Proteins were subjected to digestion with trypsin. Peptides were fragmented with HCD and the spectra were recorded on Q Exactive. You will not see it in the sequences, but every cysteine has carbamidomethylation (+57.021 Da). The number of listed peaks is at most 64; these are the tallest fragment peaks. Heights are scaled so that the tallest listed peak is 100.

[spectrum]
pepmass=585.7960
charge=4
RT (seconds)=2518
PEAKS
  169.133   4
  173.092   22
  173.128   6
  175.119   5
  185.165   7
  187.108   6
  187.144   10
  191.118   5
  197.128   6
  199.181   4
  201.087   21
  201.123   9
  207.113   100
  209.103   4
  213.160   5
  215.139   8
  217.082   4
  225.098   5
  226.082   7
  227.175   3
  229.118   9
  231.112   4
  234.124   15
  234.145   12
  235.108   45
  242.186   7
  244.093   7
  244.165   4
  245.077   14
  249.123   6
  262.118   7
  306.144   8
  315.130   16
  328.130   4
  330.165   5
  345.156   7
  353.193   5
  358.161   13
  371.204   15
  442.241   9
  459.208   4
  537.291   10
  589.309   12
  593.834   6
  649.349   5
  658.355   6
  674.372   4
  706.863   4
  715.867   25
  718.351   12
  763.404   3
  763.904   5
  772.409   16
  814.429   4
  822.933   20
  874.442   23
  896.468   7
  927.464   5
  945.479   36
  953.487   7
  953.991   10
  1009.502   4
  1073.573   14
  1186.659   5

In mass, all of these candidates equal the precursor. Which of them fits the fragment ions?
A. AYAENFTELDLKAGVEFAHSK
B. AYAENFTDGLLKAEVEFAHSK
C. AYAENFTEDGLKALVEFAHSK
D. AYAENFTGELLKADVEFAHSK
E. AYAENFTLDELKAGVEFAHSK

E fits best.

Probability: 0.99
Fragment matches:
y2	234.145
y3	371.204
y4	442.241
y5	589.309
y6	718.351
y8	874.442
y9	945.479
y10	1073.573
y10 2+	537.291
y11	1186.659
y11 2+	593.834
y12 2+	658.355
y13 2+	715.867
y14 2+	772.409
y15 2+	822.933
y16 2+	896.468
y17 2+	953.487
b2	235.108
b3	306.144
y3-H2O	353.193
y9-H2O	927.464
y12-H2O 2+	649.349
y13-H2O 2+	706.863
y14-H2O 2+	763.404
y18-NH3 2+	1009.502
a2	207.113
internal AE-CO	173.092
internal TL-CO	187.144
internal TL-H2O	197.128
internal AE	201.087
internal LD-CO	201.123
internal AH	209.103
internal TL	215.139
internal DE-CO	217.082
internal HS	225.098
internal EN-H2O	226.082
internal LD	229.118
internal FT-H2O	231.112
internal NF-CO	234.124
internal LK	242.186
internal EN	244.093
internal DE	245.077
internal FT	249.123
internal NF	262.118
internal AEN	315.130
internal TLD	330.165
internal LDE	358.161
internal TLDE	459.208
y14-H2O 2+ iso1	763.904
y17 2+ iso1	953.991